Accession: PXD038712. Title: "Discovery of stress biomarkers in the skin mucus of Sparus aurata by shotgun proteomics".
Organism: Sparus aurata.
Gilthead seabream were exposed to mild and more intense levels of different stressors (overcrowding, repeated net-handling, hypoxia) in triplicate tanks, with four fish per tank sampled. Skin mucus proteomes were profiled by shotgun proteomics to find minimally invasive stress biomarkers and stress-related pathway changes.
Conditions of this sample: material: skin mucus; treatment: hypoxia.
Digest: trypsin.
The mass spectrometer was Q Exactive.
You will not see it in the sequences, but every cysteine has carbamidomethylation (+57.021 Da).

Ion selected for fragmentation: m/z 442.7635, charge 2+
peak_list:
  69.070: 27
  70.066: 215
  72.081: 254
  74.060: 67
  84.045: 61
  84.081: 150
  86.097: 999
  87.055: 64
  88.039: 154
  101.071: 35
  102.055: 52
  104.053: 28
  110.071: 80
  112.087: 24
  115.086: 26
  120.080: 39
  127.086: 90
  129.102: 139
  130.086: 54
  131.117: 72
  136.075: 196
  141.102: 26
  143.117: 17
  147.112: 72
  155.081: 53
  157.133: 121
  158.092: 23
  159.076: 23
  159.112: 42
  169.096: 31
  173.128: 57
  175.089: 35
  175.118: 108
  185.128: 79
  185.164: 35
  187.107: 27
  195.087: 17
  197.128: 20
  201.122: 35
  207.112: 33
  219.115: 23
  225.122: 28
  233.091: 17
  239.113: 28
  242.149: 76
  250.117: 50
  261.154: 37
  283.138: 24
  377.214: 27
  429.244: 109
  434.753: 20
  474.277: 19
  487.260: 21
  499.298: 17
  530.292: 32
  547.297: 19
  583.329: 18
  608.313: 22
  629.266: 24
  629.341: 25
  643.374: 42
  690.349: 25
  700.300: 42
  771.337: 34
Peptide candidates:
- IQLTPANK [secure, 98%]
Modifications: none | Chemical formula: C39H69N11O12 | Calculated monoisotopic mass: 883.5127 Da | Error: -0.3 ppm | Cleavages seen: 5 of 7 | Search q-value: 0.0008 | Protein: non-specific serine/threonine protein kinase (zmp:0000000881, A0A671Y3S1) | Precursor neutral mass: 883.512 Da
Fragment ions: 70.07 [imm P] | 74.06 [imm T] | 84.05 [imm Q-NH3] | 84.08 [imm K-NH3] | 86.10 [imm L/I] | 87.06 [imm N] | 101.07 [imm Q] | 129.10 [y1-H2O] | 130.09 [y1-NH3] | 147.11 [y1] | 225.12 [b2-NH3] | 242.15 [b2] | 261.15 [y2] | 283.14 [internal PAN] | 377.21 [y7-H2O++] | 429.24 [y4] | 530.29 [y5] | 643.37 [y6]